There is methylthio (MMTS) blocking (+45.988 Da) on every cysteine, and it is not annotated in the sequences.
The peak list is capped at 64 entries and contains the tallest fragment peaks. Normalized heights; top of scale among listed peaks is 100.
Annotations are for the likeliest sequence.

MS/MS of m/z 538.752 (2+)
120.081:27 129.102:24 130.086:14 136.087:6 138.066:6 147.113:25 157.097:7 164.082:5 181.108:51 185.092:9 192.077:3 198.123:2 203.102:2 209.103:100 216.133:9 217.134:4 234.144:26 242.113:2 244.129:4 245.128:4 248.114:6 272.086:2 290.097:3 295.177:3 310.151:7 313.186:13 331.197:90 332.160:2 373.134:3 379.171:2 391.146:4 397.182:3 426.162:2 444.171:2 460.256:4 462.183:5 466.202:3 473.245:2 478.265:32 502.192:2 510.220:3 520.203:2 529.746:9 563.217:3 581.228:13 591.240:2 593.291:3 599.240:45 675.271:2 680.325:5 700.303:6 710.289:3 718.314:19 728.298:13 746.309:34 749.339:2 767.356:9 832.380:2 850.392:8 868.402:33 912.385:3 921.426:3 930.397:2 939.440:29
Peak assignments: [(120.081, "imm(F)"), (129.102, "y1-H2O"), (130.086, "y1-NH3"), (147.113, "y1"), (157.097, "internal PS-CO"), (181.108, "a2"), (185.092, "internal PS"), (209.103, "b2"), (216.133, "y2-H2O"), (217.134, "internal FP-CO"), (234.144, "y2"), (245.128, "internal FP"), (272.086, "internal SSD-H2O"), (290.097, "internal SSD"), (310.151, "b3"), (313.186, "y3-H2O"), (331.197, "y3"), (332.160, "internal FPS"), (379.171, "b4-H2O"), (391.146, "internal TSSD"), (397.182, "b4"), (460.256, "y4-H2O"), (466.202, "b5-H2O"), (478.265, "y4"), (529.746, "p-H2O^2"), (581.228, "b6-H2O"), (593.291, "y5"), (599.240, "b6"), (680.325, "y6"), (718.314, "a7"), (728.298, "b7-H2O"), (746.309, "b7"), (749.339, "y7-H2O"), (767.356, "y7"), (850.392, "y8-H2O"), (868.402, "y8"), (912.385, "b9-H2O"), (921.426, "y9-H2O"), (930.397, "b9"), (939.440, "y9")]
Sequence: HATSSDFPSK (99%)
PTMs: none
Calculated monoisotopic mass: 1075.4934 Da
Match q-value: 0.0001
Precursor neutral mass: 1075.489 Da
Residues whose order the peaks leave open: none

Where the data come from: The sample comes from Marchantia polymorpha. Digestion was done with trypsin. Note that the data were acquired on Orbitrap Exploris 480 with HCD fragmentation.